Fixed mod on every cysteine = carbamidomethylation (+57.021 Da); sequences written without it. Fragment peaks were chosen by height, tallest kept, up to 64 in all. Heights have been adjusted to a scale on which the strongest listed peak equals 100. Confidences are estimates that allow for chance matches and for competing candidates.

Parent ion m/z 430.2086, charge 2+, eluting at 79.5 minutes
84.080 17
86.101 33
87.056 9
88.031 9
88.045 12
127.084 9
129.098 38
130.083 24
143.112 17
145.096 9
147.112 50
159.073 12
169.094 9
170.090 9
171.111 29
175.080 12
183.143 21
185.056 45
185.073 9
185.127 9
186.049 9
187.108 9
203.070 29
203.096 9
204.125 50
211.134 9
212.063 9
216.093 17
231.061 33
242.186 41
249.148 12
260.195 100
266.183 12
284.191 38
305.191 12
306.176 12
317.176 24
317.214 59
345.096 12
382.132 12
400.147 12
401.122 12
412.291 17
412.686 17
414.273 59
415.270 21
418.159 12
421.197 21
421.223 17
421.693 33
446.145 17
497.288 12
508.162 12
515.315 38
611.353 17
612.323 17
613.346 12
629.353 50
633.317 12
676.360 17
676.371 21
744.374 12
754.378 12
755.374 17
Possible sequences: {"DDNTPIGK": "99%"}
Molecular formula: C35H58N10O15
Monoisotopic mass: 858.4083 Da
Precursor mass error: -6.6 ppm
Intensity explained: 47%
Cleavages seen: 7 of 7
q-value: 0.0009
Assigned peaks:
84.080,immonium K-NH3
87.056,immonium N
129.098,y1-H2O
130.083,y1-NH3
147.112,y1
187.108,y2-NH3
203.070,a2
204.125,y2
231.061,b2
249.148,y5-H2O++
306.176,y6-H2O++
317.214,y3
345.096,b3
414.273,y4
415.270,y4 isotope
421.197,parent-H2O++
421.693,parent-NH3++
446.145,b4
497.288,y5-H2O
515.315,y5
611.353,y6-H2O
612.323,y6-NH3
629.353,y6
744.374,y7

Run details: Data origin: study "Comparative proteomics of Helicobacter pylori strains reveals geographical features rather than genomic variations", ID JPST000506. Experimental condition: organism: Helicobacter pylori. Peptides were produced with trypsin as the protease.